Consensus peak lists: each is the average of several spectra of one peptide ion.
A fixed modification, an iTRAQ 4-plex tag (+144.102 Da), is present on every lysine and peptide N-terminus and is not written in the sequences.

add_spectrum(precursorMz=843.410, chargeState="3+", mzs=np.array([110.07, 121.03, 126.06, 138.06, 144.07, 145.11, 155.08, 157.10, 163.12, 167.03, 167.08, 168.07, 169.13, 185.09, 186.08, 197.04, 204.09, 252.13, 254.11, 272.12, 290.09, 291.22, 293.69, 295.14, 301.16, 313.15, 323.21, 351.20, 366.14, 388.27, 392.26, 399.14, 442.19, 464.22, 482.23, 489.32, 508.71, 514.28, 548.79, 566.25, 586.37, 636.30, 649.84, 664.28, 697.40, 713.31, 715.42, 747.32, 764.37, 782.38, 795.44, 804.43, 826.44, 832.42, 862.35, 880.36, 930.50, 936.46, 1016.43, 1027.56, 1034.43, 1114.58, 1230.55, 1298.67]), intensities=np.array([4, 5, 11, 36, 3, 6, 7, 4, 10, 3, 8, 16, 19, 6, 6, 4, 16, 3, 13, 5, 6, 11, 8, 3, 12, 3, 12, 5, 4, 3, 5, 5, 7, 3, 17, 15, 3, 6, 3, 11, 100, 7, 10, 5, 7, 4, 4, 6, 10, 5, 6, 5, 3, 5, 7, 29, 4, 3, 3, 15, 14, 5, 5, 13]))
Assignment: SS[Phospho]PPATDPGPVPSSPSQEPPTK 0.90; S[Phospho]SPPATDPGPVPSSPSQEPPTK 0.05
Mods: phosphorylation on S2
Bonds covered: 13 of 21
Source protein: UBX domain-containing protein 1 (Ubxn1, Q922Y1)
Residues: 187-208
Order taken from the database: S1-S2, P3-A5, T6-D7, P8-G9, P10-V11, P12-S13, S16-Q17
Assigned peaks under the best match: 291.22 (y1); 392.26 (y2); 489.32 (y3); 586.37 (y4); 293.69 (y4++); 715.42 (y5); 930.50 (y7); 1027.56 (y8); 514.28 (y8++); 1114.58 (y9); 1298.67 (y11); 649.84 (y11++); 399.14 (b2); 664.28 (b5); 880.36 (b7); 1034.43 (b9); 1230.55 (b11); 697.40 (y5-H2O); 826.44 (y6-NH3); 548.79 (y9-H2O++); 301.16 (b2-H3PO4); 747.32 (b6-H2O); 782.38 (b7-H3PO4); 862.35 (b7-H2O); 936.46 (b9-H3PO4); 1016.43 (b9-H2O); 636.30 (a5); 155.08 (internal PG); 157.10 (internal PS-CO); 167.08 (internal PS-H2O); 185.09 (internal PS); 252.13 (internal PGP); 254.11 (internal PSS-H2O); 272.12 (internal PSS); 295.14 (internal PSQ-H2O); 313.15 (internal PSQ); 351.20 (internal PGPV); 442.19 (internal PSQE); 482.23 (internal PPATD); 145.11 (tag ion)

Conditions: Source species: Mus musculus. The experiment used HCD for fragmentation.